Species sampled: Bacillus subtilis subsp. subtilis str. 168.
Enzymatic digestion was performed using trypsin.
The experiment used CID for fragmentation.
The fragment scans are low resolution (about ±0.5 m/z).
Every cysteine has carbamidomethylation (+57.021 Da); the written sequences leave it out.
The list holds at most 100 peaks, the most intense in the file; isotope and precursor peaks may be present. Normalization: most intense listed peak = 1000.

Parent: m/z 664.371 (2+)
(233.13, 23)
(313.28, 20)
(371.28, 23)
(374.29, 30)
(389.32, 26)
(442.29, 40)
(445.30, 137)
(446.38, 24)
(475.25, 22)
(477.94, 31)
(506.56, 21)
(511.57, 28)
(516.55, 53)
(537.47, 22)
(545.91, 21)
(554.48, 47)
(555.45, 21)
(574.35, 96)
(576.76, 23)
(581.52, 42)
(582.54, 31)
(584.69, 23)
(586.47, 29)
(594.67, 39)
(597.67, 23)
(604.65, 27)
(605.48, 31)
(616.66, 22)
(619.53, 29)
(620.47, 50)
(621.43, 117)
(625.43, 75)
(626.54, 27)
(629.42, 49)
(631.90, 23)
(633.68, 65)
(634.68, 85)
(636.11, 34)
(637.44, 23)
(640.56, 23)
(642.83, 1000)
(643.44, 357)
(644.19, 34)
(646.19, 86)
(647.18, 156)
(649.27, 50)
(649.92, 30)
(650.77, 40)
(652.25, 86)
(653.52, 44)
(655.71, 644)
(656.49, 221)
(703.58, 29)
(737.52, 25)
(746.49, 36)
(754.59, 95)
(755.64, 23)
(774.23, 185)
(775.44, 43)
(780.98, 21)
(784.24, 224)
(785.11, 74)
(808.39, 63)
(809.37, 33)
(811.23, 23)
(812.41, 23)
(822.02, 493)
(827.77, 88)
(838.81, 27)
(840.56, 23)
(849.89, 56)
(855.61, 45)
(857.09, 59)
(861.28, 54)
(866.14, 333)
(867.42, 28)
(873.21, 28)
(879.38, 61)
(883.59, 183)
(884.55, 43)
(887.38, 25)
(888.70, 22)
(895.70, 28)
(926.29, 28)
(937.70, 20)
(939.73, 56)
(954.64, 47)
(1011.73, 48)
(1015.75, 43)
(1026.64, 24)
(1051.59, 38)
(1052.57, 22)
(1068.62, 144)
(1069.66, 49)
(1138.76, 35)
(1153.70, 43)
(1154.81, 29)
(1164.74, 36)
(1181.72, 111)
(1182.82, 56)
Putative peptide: [Carbamyl]-IRQIAEEAGGIK
Match confidence: medium
Precursor neutral mass: 1326.727 Da
Ion assignments:
374.29 y4
445.30 y5
574.35 y6
313.28 b2
554.48 b4
625.43 b5
754.59 b6
883.59 b7
954.64 b8
1068.62 b10
1181.72 b11
537.47 b4-NH3
737.52 b6-NH3
1051.59 b10-NH3
1164.74 b11-NH3
655.71 prec-H2O++
446.38 y5 M+1
555.45 b4 M+1
626.54 b5 M+1
755.64 b6 M+1
884.55 b7 M+1
1052.57 b10-NH3 M+1
1069.66 b10 M+1
1182.82 b11 M+1